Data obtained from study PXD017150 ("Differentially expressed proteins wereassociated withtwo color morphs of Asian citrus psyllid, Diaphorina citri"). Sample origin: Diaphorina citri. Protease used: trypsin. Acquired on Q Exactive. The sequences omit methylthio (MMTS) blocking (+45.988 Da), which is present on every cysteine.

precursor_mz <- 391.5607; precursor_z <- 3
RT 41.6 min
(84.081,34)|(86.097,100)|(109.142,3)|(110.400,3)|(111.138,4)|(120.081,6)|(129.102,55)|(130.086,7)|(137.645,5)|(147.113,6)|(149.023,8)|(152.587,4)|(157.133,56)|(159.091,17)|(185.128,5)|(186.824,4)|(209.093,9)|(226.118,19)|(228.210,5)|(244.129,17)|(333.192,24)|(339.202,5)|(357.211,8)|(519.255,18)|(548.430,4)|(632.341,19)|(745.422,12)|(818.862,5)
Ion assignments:
147.11,y_1
333.19,y_2
519.26,y_4
632.34,y_5
745.42,y_6
185.13,b_2
129.10,y_1-H2O
130.09,y_1-NH3
157.13,a_2
244.13,internal DK
357.21,internal IDK
84.08,imm(K-NH3)
86.10,imm(L/I)
159.09,imm(W)
ID: AIDKIIGEWK, firm
Calculated monoisotopic mass: 1171.6601 Da; Explained intensity: 82%; Cleavages seen: 6 of 9; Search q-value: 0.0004; Source protein: Myosin heavy chain, muscle-like (LOC103512418, A0A3Q0IZQ4); Taxon: Diaphorina citri; Stretches of unproven order: A1-I2, D3-K4, G7-E8